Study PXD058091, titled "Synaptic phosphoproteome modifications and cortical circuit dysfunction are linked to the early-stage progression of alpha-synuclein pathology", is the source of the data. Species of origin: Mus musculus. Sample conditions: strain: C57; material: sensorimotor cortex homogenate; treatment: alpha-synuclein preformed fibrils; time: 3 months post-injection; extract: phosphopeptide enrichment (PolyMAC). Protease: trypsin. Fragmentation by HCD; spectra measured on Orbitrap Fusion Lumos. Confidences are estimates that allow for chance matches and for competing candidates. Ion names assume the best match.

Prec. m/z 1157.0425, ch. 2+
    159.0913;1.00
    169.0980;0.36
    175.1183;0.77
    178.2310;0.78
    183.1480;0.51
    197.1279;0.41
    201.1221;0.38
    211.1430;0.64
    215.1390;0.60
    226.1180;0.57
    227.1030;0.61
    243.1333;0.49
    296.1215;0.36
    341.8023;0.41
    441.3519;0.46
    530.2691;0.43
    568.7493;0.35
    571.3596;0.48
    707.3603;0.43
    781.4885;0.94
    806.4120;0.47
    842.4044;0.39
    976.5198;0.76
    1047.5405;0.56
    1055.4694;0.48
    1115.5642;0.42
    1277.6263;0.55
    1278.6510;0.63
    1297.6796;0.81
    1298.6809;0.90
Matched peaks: 159.0913 = imm W, 175.1183 = y1, 976.5198 = y9, 215.1390 = a2, 1047.5405 = y10, 243.1333 = b2, 806.4120 = y7
Top candidate: LELSGC[Carbamidomethyl]NDFTEAGLWSSLSAR
Estimated confidence: 90%
Next best: none in contention
Chemical formula: C99H153N27O35S
Error: -1.7 ppm
Explained intensity: 28%
Cleavages seen: 5 of 20
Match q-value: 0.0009
Protein match: F-box/LRR-repeat protein 16 (Fbxl16, A2RT62)
Protein positions: 223-243
Protein's organism: Mus musculus